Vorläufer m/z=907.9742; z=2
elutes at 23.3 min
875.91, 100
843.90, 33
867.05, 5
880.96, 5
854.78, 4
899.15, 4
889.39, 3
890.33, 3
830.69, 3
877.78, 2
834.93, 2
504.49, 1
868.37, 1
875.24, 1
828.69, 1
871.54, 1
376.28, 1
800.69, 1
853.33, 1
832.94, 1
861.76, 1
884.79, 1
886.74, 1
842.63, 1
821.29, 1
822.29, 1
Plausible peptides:
1. (tmt)-STM(ox)M(ox)TQEQIQK(tmt) - low, 60%
2. something else - low, 40%
Precursor neutral mass: 1813.934 Da
Assignments:
875.91, 100 (?)
843.90, 33 (?)
867.05, 5 (?)
880.96, 5 (?)
854.78, 4 (?)
899.15, 4 (p-18^2)
889.39, 3 (?)
890.33, 3 (?)
830.69, 3 (?)
877.78, 2 (?)
834.93, 2 (?)
504.49, 1 (?)
868.37, 1 (?)
875.24, 1 (?)
828.69, 1 (?)
871.54, 1 (?)
376.28, 1 (?)
800.69, 1 (?)
853.33, 1 (?)
832.94, 1 (?)
861.76, 1 (?)
884.79, 1 (?)
886.74, 1 (?)
842.63, 1 (?)
821.29, 1 (?)
822.29, 1 (?)

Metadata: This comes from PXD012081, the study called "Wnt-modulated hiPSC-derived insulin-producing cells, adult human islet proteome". The sample analysed here came from Homo sapiens. Sample conditions: run type: fraction series; material: hiPSC-derived pancreatic endocrine cells and adult pancreatic islets (mixed in TMT pool); extract: basic pH reversed-phase peptide fraction. The protease here was trypsin. The spectra come from Orbitrap Fusion, and fragmentation was by CID. Low-resolution MS/MS; allow 0.5 m/z on fragment masses.